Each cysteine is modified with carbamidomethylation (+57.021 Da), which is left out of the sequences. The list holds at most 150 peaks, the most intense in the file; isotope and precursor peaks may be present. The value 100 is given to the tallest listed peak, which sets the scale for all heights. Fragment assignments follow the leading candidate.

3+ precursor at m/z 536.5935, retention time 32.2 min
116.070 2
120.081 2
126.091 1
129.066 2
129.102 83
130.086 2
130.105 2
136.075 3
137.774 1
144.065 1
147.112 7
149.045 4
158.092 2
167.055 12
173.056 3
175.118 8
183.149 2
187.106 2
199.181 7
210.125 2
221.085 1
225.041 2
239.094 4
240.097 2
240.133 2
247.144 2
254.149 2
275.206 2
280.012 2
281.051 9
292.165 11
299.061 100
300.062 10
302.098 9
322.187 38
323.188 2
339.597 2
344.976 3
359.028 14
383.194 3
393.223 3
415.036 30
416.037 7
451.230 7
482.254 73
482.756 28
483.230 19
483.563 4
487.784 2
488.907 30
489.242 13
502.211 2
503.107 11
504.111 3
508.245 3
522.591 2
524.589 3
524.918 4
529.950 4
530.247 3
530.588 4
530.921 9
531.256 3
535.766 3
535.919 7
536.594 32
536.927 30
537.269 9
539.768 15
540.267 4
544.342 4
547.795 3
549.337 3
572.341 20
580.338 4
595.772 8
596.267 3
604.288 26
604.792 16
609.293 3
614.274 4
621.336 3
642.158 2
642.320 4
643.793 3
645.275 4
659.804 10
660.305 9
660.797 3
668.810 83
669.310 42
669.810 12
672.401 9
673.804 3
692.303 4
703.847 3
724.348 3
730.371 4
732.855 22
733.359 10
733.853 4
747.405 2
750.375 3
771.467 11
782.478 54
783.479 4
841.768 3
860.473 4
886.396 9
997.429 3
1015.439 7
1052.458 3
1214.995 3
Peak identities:
  175.118 y1
  322.187 y2
  451.230 y3
  621.336 y5
  750.375 y6
  482.254 y8^2+
  539.768 y9^2+
  604.288 y10^2+
  668.810 y11^2+
  732.855 y12^2+
  488.907 y12^3+
  144.065 b1
  530.247 b4
  645.275 b5
  643.793 b11^2+
  158.092 y1-NH3
  595.772 y10-NH3^2+
  659.804 y11-H2O^2+
  724.348 y12-NH3^2+
  254.149 b2-H2O
  383.194 b3-H2O
  116.070 a1
  530.588 prec-H2O^3+
  530.921 prec-NH3^3+
  536.594 prec^3+
  302.098 int EDG
  502.211 int KEED
  120.081 immonium F
  323.188 y2 M+1
  482.756 y8^2+ M+1
  489.242 y12^3+ M+1
  531.256 prec-NH3^3+ M+1
  536.927 prec^3+ M+1
  540.267 y9^2+ M+1
  604.792 y10^2+ M+1
  660.305 y11-H2O^2+ M+1
  669.310 y11^2+ M+1
  669.810 y11^2+ M+2
  733.359 y12^2+ M+1
Top hit: [Acetyl]-TKEEDGREAVEFR
Probability: 0.99
Modified residues: acetylation on the N-terminus; Formula: C67H106N20O26; Precursor error: -0.0 ppm; Intensity explained: 49%; From protein: Proton-activated chloride channel (PACC1, Q9H813); Location: 247-259; Organism: Homo sapiens; Neutral mass: 1606.759 Da

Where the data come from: The sample was obtained from Homo sapiens. Digested with trypsin. Note that fragmentation was by HCD.